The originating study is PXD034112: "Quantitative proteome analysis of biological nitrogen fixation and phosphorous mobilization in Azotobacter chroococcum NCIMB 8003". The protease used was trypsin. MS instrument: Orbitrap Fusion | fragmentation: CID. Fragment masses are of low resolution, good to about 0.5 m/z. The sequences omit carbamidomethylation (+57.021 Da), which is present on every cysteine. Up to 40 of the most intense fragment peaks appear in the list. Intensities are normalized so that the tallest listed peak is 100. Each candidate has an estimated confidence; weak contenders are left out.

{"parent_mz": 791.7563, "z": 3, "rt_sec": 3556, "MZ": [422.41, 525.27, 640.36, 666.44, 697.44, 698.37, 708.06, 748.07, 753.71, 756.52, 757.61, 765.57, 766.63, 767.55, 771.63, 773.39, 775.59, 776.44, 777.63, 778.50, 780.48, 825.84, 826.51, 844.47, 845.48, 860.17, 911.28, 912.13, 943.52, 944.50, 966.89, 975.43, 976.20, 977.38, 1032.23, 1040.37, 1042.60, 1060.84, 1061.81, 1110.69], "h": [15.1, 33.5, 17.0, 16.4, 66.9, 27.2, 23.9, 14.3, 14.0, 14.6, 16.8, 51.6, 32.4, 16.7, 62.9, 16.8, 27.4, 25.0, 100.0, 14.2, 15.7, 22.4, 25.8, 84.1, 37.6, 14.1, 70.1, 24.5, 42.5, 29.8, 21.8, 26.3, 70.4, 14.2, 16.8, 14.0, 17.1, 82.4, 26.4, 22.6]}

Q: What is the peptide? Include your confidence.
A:
#1 GPVGLEGLTSEKYVVFGDGHVRG: near certain

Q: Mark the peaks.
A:
ion	m/z
y5+	525.27
y6+	640.36
b13++	666.44
y7+	697.44
y7+ M+1	698.37
b15-H2O++	756.52
b15++	765.57
y14++	775.59
y15++	825.84
y8+	844.47
y8+ M+1	845.48
y17++	911.28
y9+	943.52
y9+ M+1	944.50
y18++	975.43
y19++	1032.23
y10+	1042.60
y20++	1060.84

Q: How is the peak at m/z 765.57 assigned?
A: At m/z 765.57 the ion is b15++, which denotes the first 15 residues (GPVGLEGLTSEKYVV), charge 2+.

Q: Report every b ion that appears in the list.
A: b13 and b15.

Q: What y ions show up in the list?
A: y5, y6, y7, y8, y9, y10, y14, y15, y17, y18, y19 and y20.

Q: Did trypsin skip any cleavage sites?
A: Total missed: 2 (after K12 and R22).